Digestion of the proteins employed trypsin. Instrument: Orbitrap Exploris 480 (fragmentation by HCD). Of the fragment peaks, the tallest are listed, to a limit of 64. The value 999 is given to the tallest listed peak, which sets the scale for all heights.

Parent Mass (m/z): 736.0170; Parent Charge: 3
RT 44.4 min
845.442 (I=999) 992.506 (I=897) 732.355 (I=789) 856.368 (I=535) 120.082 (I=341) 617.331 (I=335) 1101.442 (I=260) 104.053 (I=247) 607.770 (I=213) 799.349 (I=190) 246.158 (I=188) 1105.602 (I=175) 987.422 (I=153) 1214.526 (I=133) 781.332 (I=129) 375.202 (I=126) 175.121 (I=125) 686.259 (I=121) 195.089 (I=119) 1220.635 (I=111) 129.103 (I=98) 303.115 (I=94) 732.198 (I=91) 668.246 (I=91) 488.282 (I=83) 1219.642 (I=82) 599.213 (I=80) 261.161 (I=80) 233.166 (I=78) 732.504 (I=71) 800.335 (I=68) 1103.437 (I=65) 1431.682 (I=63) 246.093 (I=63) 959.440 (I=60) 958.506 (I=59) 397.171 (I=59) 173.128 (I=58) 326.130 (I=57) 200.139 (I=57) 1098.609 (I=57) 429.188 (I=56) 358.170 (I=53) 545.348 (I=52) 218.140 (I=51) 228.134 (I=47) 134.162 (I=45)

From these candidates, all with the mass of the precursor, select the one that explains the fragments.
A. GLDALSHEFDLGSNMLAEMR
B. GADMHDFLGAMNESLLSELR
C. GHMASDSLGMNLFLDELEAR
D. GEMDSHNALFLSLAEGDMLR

Answer: C
b and y ions matched: 1 for A, 1 for B, 19 for C and 1 for D.

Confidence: 0.99
Ions assigned: imm. M (104.05), imm. F (120.08), y1 (175.12), b2 (195.09), int(NL-28) (200.14), int(NL) (228.13), int(LF-28) (233.17), int(MN) (246.09), y2 (246.16), int(LF) (261.16), int(GMN) (303.12), b3 (326.13), y3-17 (358.17), y3 (375.20), b4 (397.17), y4 (488.28), b12^2 (607.77), y5 (617.33), b7-18 (668.25), b7 (686.26), y6 (732.36), b8-18 (781.33), b8 (799.35), y7 (845.44), b9 (856.37), b10 (987.42), y8 (992.51), b11 (1101.44), y9 (1105.60), b12 (1214.53), y10 (1219.64)